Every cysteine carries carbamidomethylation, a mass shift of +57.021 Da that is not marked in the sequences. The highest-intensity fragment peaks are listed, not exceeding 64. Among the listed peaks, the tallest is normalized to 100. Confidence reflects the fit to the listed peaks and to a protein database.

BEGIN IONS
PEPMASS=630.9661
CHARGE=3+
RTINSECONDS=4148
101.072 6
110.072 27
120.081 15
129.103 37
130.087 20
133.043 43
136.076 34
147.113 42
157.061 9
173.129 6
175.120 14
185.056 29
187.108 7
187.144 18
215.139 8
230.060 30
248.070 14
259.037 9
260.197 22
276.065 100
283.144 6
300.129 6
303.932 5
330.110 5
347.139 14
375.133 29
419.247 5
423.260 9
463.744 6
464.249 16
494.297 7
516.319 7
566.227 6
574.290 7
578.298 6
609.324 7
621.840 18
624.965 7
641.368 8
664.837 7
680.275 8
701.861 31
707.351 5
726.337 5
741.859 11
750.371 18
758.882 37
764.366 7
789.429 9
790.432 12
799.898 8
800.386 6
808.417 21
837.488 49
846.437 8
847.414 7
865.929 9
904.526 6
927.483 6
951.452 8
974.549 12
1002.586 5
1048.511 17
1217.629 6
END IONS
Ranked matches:
#1 CDVNGQNEHPVFAYLK (near certain, 99%)
Mods: only the fixed ones
Mass error: +1.8 ppm
Share of listed intensity explained: 67%
Cleavages seen: 12 of 15
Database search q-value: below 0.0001
Organism: Mus musculus
Neutral mass: 1889.876 Da
Fragment matches:
m/z 101.07: imm Q
m/z 110.07: imm H
m/z 120.08: imm F
m/z 129.10: y1-H2O
m/z 130.09: y1-NH3
m/z 133.04: a1
m/z 136.08: imm Y
m/z 147.11: y1
m/z 248.07: a2
m/z 260.20: y2
m/z 276.07: b2
m/z 300.13: internal-NGQ
m/z 347.14: a3
m/z 375.13: b3
m/z 419.25: y7++
m/z 423.26: y3
m/z 494.30: y4
m/z 578.30: internal-PVFAY
m/z 609.32: y10++
m/z 624.97: precursor-H2O+++
m/z 641.37: y5
m/z 664.84: y11-NH3++
m/z 701.86: y12++
m/z 750.37: y13-NH3++
m/z 758.88: y13++
m/z 799.90: y14-NH3++
m/z 808.42: y14++
m/z 837.49: y7
m/z 865.93: y15++
m/z 974.55: y8
m/z 1217.63: y10

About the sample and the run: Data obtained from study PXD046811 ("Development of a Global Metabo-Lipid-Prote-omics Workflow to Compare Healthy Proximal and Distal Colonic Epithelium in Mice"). Source species: Mus musculus. Sample details: genotype: wild type; health: healthy. The peptides result from digestion with trypsin. Instrument = Q Exactive HF-X; fragmentation = HCD.